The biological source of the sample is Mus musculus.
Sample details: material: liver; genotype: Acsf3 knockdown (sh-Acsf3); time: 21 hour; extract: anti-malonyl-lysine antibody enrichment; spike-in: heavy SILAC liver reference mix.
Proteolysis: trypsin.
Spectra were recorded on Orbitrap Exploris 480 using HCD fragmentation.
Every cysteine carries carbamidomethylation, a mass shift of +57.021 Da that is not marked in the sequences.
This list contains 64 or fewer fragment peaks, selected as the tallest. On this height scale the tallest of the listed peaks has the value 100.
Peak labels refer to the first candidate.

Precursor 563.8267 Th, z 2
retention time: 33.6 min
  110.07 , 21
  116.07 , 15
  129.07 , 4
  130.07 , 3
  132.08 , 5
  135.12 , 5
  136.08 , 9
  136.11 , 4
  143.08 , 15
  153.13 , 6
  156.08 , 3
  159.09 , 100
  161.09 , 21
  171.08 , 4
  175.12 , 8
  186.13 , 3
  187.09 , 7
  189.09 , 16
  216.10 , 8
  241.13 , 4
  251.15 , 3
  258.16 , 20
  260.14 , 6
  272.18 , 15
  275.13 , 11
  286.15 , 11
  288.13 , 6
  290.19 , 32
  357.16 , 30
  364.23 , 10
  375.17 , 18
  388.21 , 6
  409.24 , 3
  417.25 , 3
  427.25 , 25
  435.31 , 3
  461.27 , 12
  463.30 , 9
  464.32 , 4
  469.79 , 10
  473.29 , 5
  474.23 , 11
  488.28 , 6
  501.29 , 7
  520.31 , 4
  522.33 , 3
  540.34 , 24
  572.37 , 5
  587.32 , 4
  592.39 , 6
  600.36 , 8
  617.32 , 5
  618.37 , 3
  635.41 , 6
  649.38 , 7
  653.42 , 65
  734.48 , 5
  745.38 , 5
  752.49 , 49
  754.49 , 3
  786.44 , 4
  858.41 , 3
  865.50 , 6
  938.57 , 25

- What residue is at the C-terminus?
  K, that is, lysine.

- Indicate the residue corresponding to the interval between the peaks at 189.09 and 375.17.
  The gap comes to 186.08. The residue that fits is tryptophan (W), residue mass 186.08.

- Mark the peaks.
  153.13 is y1 +K(+6.02); 290.19 is y2 +H; 427.25 is y3 +H; 540.34 is y4 +L; 653.42 is y5 +I; 752.49 is y6 +V; 938.57 is y7 +W; 469.79 is y7(2+); 520.31 is y8(2+) +T; 189.09 is b2 +ST; 375.17 is b3 +W; 474.23 is b4 +V; 587.32 is b5 +I; 135.12 is y1-H2O; 136.11 is y1-NH3; 272.18 is y2-H2O; 409.24 is y3-H2O; 522.33 is y4-H2O; 461.27 is y7-NH3(2+); 171.08 is b2-H2O; 357.16 is b3-H2O; 161.09 is a2; 251.15 is LH internal; 258.16 is WV-CO internal; 260.14 is TW-CO internal; 275.13 is HH internal; 286.15 is WV internal; 288.13 is TW internal; 364.23 is ILH internal; 388.21 is LHH internal; 463.30 is VILH internal; 501.29 is ILHH internal; 110.07 is Imm-H; 159.09 is Imm-W

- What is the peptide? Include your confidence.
  STWVILHHK(+6.02) 0.99

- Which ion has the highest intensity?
  m/z 159.09 represents Imm-W, namely the immonium ion of tryptophan.

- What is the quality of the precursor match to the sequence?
  Theoretical m/z 563.8268; mass error -0.2 ppm.